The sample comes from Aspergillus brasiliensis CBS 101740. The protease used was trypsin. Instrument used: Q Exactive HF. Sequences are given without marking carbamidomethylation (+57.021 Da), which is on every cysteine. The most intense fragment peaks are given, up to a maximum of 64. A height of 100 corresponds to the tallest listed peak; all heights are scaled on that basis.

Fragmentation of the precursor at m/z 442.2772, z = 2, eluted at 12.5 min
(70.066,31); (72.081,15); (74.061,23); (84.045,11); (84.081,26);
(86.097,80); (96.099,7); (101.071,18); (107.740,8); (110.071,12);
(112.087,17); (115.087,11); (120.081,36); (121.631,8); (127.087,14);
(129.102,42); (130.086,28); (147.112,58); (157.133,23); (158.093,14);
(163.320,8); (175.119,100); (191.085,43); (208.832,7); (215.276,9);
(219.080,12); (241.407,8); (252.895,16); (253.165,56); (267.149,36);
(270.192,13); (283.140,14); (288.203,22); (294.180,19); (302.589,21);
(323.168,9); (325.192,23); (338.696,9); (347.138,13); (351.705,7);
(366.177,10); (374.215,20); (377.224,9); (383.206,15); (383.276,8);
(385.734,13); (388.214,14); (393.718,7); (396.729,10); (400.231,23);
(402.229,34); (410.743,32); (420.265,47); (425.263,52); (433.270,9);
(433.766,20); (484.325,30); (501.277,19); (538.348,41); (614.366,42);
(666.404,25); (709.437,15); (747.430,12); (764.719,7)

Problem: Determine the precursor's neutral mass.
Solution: Evaluating 2 × (m/z − 1.00728) gives 882.540 Da.

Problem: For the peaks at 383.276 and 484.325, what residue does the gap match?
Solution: They sit 101.049 apart, and that matches threonine (T) (residue mass 101.048).

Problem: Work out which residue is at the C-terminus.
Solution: Residue: arginine (R).

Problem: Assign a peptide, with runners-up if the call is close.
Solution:
1) IRLTPQR	0.98

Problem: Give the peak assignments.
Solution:
y1: 175.119
Imm-L/I: 86.097
b2-NH3: 253.165
y5: 614.366
Imm-P: 70.066
b4: 484.325
y3: 400.231
Imm-T: 74.061
parent-NH3 2+: 433.766
y4: 501.277
Imm-Q: 101.071
Imm-R-NH3: 112.087
y3-NH3: 383.206
b6: 709.437
y1-NH3: 158.093
b2: 270.192
y6 2+: 385.734
Imm-Q-NH3: 84.045
y6-NH3 2+: 377.224
parent-H2O 2+: 433.270
b3: 383.276
Looks chimeric with: M(ox)AQLHLR, charge 2, m/z 442.74; its peaks: b2 219.080, y2 288.203, b3 347.138, y3 425.263, y4 538.348, y5 666.404